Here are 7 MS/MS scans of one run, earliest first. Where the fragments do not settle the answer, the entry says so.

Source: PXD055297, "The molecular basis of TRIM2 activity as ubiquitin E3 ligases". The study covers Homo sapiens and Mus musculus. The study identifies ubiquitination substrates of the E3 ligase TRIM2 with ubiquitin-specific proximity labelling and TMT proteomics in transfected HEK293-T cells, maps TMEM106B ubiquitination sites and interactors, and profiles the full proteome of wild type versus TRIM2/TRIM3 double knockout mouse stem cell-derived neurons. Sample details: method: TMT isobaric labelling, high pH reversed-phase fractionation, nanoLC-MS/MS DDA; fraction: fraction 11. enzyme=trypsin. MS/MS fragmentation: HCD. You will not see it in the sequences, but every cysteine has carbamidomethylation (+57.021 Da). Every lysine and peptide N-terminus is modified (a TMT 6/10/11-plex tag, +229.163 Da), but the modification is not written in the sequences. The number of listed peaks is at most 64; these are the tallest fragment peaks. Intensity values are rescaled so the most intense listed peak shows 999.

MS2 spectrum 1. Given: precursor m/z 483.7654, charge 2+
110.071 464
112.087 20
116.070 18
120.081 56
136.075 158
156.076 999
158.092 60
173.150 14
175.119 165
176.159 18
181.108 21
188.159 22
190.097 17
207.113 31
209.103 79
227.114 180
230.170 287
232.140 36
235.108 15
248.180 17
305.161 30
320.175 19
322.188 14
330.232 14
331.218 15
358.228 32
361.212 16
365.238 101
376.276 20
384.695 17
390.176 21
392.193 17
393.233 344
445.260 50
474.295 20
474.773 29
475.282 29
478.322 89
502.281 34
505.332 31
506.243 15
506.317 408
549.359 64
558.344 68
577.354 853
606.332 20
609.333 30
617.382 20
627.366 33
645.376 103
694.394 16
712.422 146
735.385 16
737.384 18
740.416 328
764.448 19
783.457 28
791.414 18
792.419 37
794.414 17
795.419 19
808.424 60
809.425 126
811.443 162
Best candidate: none found

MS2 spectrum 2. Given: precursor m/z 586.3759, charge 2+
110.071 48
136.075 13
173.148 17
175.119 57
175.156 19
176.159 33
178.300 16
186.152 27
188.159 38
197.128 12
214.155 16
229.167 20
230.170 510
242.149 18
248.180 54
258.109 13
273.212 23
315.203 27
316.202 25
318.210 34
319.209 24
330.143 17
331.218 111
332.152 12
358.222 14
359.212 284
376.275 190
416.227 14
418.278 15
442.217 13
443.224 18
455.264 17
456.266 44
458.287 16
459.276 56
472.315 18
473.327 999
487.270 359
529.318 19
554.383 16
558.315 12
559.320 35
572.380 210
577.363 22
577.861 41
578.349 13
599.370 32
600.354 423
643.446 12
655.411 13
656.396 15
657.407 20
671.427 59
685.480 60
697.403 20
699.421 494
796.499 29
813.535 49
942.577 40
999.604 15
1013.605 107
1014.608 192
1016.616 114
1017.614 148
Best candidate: EGLIGPK
Probability: 45%
Other candidates: none of these, 55%
Labelled peaks: intact tag (230.170) | a1 (331.218) | b1 (359.212) | y1 (376.275) | y2 (473.327) | b3 (529.318) | precursor-NH3^2 (577.861) | a5 (671.427) | b5 (699.421) | y6 (813.535)

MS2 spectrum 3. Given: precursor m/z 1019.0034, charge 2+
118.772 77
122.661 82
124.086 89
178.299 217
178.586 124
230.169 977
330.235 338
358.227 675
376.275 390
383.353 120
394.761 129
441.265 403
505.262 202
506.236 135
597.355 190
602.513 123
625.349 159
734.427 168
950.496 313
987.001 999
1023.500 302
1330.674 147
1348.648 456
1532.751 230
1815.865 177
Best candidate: QM[Oxidation]PSPWDSEQTEK
Probability: 99%
Modified residues: oxidation on M2
Bonds covered: 6 of 12
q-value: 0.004
Labelled peaks: intact tag (230.169) | a1 (330.235) | b1 (358.227) | y1 (376.275) | b2-CH4SO (441.265) | b2 (505.262) | b4-CH4SO (625.349) | y4 (734.427) | y6 (950.496) | precursor-CH4SO^2 (987.001) | b7-CH4SO (1023.500) | y9 (1348.648) | y11 (1532.751)

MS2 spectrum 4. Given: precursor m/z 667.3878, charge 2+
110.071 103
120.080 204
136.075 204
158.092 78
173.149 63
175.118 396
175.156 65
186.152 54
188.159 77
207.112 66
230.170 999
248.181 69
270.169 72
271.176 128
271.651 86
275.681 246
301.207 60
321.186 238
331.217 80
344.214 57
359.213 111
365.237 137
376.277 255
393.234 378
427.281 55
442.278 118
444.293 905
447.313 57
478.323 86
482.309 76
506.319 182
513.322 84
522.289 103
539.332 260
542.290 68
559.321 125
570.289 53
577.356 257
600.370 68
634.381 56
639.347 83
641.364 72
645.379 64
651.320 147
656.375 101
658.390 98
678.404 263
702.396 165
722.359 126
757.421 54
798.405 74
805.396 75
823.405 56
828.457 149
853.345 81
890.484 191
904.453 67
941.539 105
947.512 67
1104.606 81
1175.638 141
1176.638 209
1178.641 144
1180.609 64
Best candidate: unassigned

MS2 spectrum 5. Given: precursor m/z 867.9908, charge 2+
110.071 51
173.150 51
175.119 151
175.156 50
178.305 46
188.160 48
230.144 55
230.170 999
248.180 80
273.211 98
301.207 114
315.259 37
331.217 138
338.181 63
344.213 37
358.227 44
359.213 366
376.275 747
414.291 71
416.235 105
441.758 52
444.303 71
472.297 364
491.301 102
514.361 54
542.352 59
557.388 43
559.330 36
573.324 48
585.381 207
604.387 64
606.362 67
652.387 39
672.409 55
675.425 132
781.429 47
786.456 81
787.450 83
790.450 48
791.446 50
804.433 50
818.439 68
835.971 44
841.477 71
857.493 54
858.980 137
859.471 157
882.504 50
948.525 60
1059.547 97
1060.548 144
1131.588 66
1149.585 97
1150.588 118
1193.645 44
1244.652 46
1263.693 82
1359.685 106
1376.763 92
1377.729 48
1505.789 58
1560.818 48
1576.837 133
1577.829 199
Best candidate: none found

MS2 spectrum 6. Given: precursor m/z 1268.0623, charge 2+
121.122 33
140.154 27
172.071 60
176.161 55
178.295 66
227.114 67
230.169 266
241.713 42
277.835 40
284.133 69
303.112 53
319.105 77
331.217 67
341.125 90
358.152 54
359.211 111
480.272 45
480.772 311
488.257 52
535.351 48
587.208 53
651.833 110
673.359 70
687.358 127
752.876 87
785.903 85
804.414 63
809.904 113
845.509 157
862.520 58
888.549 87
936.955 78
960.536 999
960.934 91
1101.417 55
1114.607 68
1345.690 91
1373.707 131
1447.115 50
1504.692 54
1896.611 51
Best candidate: EEKDPGMGAMGGMGGGMGGGM[Oxidation]F
Probability: 40%
Other candidates: EEKDPGMGAMGGMGGGM[Oxidation]GGGMF, 35%; EEKDPGMGAMGGM[Oxidation]GGGMGGGMF, 15%
Labelled peaks under the best match: internal GGG (172.071) | intact tag (230.169) | internal GGMG (303.112) | internal GGGM[Oxidation] (319.105) | a1 (331.217) | b1 (359.211) | b2 (488.257) | b12^2 (809.904) | b3 (845.509) | b4 (960.536) | b6 (1114.607) | b9 (1373.707)

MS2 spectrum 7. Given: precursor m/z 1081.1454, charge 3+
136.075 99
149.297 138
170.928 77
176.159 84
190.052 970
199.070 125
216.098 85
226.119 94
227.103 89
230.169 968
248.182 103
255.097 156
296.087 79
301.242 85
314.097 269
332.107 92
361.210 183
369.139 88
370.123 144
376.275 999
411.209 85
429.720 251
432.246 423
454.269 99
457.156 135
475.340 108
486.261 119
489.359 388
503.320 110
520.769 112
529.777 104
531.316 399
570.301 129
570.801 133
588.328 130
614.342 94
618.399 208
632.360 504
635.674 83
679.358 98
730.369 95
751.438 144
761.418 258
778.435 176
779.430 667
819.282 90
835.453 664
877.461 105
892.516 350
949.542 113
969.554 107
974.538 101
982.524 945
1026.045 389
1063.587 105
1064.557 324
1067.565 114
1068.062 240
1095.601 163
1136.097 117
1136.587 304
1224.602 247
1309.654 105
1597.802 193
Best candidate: no peptide assigned